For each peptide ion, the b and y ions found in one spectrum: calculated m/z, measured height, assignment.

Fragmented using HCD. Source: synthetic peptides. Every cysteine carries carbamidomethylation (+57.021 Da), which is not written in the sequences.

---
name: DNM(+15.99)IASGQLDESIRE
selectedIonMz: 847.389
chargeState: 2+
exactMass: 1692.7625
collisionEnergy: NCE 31
masses: [148.060, 230.077, 304.162, 377.113, 417.246, 490.197, 504.278, 561.234, 633.320, 648.266, 748.347, 833.346, 861.431, 989.490, 1046.511, 1133.543, 1204.580]
heights: [7, 4, 29, 11, 11, 25, 28, 14, 36, 3, 47, 4, 46, 17, 68, 100, 64]
label: ["y(1)", "b(2)", "y(2)", "b(3)", "y(3)", "b(4)", "y(4)", "b(5)", "y(5)", "b(6)", "y(6)", "b(8)", "y(7)", "y(8)", "y(9)", "y(10)", "y(11)"]

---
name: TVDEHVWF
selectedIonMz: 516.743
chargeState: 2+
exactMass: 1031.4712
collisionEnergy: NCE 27
masses: [166.086, 201.123, 316.150, 341.164, 352.166, 434.203, 451.234, 466.219, 582.252, 588.293, 681.320, 717.336, 832.362, 867.400, 931.431]
heights: [45, 52, 3, 1, 12, 4, 2, 2, 14, 7, 39, 6, 100, 19, 10]
label: ["y(1)", "b(2)", "b(3)", "b(6)++", "y(2)", "b(7)++", "y(3)", "y(7)++", "b(5)", "y(4)", "b(6)", "y(5)", "y(6)", "b(7)", "y(7)"]

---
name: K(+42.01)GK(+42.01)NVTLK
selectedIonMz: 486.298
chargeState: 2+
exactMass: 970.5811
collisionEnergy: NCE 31
masses: [147.113, 228.134, 260.197, 356.703, 361.245, 372.734, 398.240, 413.245, 460.313, 512.283, 574.356, 611.351, 712.399, 744.461, 801.483, 825.483]
heights: [52, 16, 32, 10, 39, 1, 33, 5, 11, 21, 27, 19, 11, 31, 100, 5]
label: ["y(1)", "b(2)", "y(2)", "b(6)++", "y(3)", "y(6)++", "b(3)", "b(7)++", "y(4)", "b(4)", "y(5)", "b(5)", "b(6)", "y(6)", "y(7)", "b(7)"]

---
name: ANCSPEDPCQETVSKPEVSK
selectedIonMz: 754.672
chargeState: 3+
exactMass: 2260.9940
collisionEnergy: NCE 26
masses: [186.087, 234.145, 333.213, 346.118, 433.150, 487.779, 559.309, 744.872, 774.272, 774.436, 802.385, 866.907, 873.504, 915.433, 958.949, 974.552, 1038.964, 1103.594, 1488.736]
heights: [12, 2, 2, 15, 7, 1, 8, 31, 2, 6, 10, 4, 2, 100, 37, 4, 13, 2, 3]
label: ["b(2)", "y(2)", "y(3)", "b(3)", "b(4)", "y(9)++", "y(5)", "y(13)++", "b(7)", "y(7)", "y(14)++", "y(15)++", "y(8)", "y(16)++", "y(17)++", "y(9)", "y(18)++", "y(10)", "y(13)"]

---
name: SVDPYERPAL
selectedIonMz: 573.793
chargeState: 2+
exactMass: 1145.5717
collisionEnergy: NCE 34
masses: [132.102, 187.108, 203.139, 300.192, 302.135, 374.703, 423.229, 456.293, 480.743, 585.336, 748.399, 845.452, 847.394, 960.479]
heights: [3, 30, 2, 5, 13, 2, 40, 11, 4, 24, 38, 100, 2, 30]
label: ["y(1)", "b(2)", "y(2)", "y(3)", "b(3)", "y(6)++", "y(7)++", "y(4)", "y(8)++", "y(5)", "y(6)", "y(7)", "b(7)", "y(8)"]

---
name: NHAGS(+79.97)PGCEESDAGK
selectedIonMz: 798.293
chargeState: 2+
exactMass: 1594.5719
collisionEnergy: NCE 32
masses: [147.113, 204.134, 252.109, 275.171, 323.146, 380.168, 390.198, 477.230, 525.214, 547.166, 560.182, 606.273, 661.211, 735.316, 741.272, 861.271, 895.346, 952.368, 1049.420, 1206.388, 1273.440, 1321.415, 1344.477, 1392.452]
heights: [22, 26, 100, 38, 44, 7, 9, 18, 2, 3, 3, 12, 3, 10, 33, 3, 9, 8, 98, 3, 11, 5, 14, 4]
label: ["y(1)", "y(2)", "b(2)", "y(3)", "b(3)", "b(4)", "y(4)", "y(5)", "y(10)++", "b(5)", "b(10)++", "y(6)", "b(12)++", "y(7)", "y(14)++", "b(8)", "y(8)", "y(9)", "y(10)", "b(11)", "y(12)", "b(12)", "y(13)", "b(13)"]

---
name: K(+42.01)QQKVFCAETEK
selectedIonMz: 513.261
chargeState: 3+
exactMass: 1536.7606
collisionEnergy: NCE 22
masses: [147.113, 299.171, 327.700, 369.160, 377.203, 401.235, 427.230, 442.695, 481.250, 506.246, 516.768, 555.325, 556.276, 577.283, 581.290, 620.306, 654.393, 684.335, 737.313, 801.462, 884.382, 983.450]
heights: [9, 46, 37, 10, 9, 42, 6, 43, 47, 9, 18, 33, 20, 64, 28, 99, 49, 31, 100, 7, 61, 16]
label: ["y(1)", "b(2)", "b(5)++", "y(6)++", "y(3)", "b(6)++", "b(3)", "y(7)++", "b(7)++", "y(4)", "b(8)++", "b(4)", "y(9)++", "y(5)", "b(9)++", "y(10)++", "b(5)", "y(11)++", "y(6)", "b(6)", "y(7)", "y(8)"]

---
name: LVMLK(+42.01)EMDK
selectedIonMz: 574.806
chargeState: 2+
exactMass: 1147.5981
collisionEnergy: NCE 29
masses: [147.113, 213.160, 262.140, 344.200, 393.180, 403.210, 468.730, 518.264, 522.223, 692.328, 805.412, 936.453, 1035.521]
heights: [2, 37, 3, 7, 5, 2, 17, 2, 8, 28, 32, 100, 10]
label: ["y(1)", "b(2)", "y(2)", "b(3)", "y(3)", "y(6)++", "y(7)++", "y(8)++", "y(4)", "y(5)", "y(6)", "y(7)", "y(8)"]

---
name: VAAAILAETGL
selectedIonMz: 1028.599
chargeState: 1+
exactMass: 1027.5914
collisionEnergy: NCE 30
masses: [171.113, 189.123, 242.150, 290.171, 313.187, 419.214, 426.271, 490.251, 539.355, 603.335, 610.392, 739.435, 840.483, 897.504]
heights: [5, 3, 30, 9, 84, 4, 100, 4, 42, 8, 25, 13, 5, 4]
label: ["b(2)", "y(2)", "b(3)", "y(3)", "b(4)", "y(4)", "b(5)", "y(5)", "b(6)", "y(6)", "b(7)", "b(8)", "b(9)", "b(10)"]

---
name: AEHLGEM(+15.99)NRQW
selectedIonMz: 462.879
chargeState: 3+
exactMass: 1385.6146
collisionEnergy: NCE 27
masses: [201.087, 205.097, 319.151, 333.156, 338.146, 375.671, 392.668, 451.230, 489.257, 508.251, 525.245, 527.740, 591.770, 593.775, 603.300, 637.294, 658.296, 750.335, 784.329, 936.399, 1049.483, 1054.474]
heights: [17, 44, 15, 6, 74, 8, 28, 29, 26, 28, 5, 59, 100, 11, 83, 85, 7, 15, 10, 4, 4, 4]
label: ["b(2)", "y(1)", "b(6)++", "y(2)", "b(3)", "y(5)++", "b(7)++", "b(4)", "y(3)", "b(5)", "y(8)++", "b(9)++", "b(10)++", "y(9)++", "y(4)", "b(6)", "y(10)++", "y(5)", "b(7)", "y(7)", "y(8)", "b(9)"]

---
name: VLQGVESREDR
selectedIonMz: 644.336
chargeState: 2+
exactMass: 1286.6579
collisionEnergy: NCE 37
masses: [175.119, 213.160, 290.146, 331.664, 341.218, 396.186, 398.240, 419.188, 445.720, 474.231, 497.308, 538.260, 557.280, 594.802, 662.322, 791.364, 869.484, 890.433, 947.454, 998.527, 1075.513, 1113.553]
heights: [100, 22, 55, 22, 5, 4, 10, 10, 3, 12, 3, 36, 2, 48, 7, 8, 7, 2, 14, 16, 4, 38]
label: ["y(1)", "b(2)", "y(2)", "y(5)++", "b(3)", "y(6)++", "b(4)", "y(3)", "y(7)++", "y(8)++", "b(5)", "y(9)++", "b(10)++", "y(10)++", "y(5)", "y(6)", "b(8)", "y(7)", "y(8)", "b(9)", "y(9)", "b(10)"]

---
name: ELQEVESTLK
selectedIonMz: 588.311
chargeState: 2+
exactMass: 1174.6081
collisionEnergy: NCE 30
masses: [147.113, 243.134, 260.197, 361.245, 371.193, 448.277, 467.248, 500.235, 577.319, 676.388, 805.430, 933.489]
heights: [23, 23, 11, 8, 11, 36, 12, 2, 75, 65, 100, 50]
label: ["y(1)", "b(2)", "y(2)", "y(3)", "b(3)", "y(4)", "y(8)++", "b(4)", "y(5)", "y(6)", "y(7)", "y(8)"]